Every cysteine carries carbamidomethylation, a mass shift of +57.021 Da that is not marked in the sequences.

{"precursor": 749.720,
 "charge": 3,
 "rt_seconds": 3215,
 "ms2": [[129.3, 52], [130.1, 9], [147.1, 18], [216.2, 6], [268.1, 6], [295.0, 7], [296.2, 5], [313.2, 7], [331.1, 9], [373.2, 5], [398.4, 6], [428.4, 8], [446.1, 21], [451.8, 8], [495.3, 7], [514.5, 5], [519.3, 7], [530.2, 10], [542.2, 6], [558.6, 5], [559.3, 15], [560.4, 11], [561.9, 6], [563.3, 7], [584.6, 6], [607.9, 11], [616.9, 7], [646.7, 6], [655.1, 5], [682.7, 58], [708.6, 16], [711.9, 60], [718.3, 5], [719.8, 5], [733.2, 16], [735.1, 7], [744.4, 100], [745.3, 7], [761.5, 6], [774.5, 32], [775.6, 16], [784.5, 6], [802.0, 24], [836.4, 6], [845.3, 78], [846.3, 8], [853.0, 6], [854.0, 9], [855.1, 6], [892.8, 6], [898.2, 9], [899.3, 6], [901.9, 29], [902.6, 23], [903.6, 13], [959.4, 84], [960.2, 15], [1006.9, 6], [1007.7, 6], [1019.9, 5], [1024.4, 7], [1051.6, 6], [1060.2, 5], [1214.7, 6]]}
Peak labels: y1 = 147.1, y5 = 519.3, y8 = 774.5, y9++ = 451.8, y14++ = 708.6, y17++ = 845.3, y18++ = 901.9, y19++ = 959.4, y20+++ = 682.7, b3 = 331.1, b4 = 446.1, b5 = 559.3, b7 = 761.5, b12++ = 616.9, y1-H2O = 129.3, b3-H2O = 313.2, b5-NH3 = 542.2, b12-H2O++ = 607.9, y8 M+1 = 775.6
Call: DSKDLSDANANTLKGVVEATAK
Confidence: very strong
Mods: none
Calculated mass: 2246.1390 Da
Intensity explained: 49%
Protein match: ATP synthase subunit alpha (atpA, A9W2R3)
Precursor neutral mass: 2246.138 Da

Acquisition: The sample was obtained from Methylorubrum extorquens PA1. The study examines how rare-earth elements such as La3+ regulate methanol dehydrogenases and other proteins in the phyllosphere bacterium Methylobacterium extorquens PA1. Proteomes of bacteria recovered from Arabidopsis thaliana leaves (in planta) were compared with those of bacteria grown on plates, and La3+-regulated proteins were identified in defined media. Experimental condition: strain: PA1; material: bacterial cells. Proteolysis: trypsin. Spectra were recorded on Orbitrap Fusion using HCD fragmentation. Fragment tolerance: 0.5 m/z.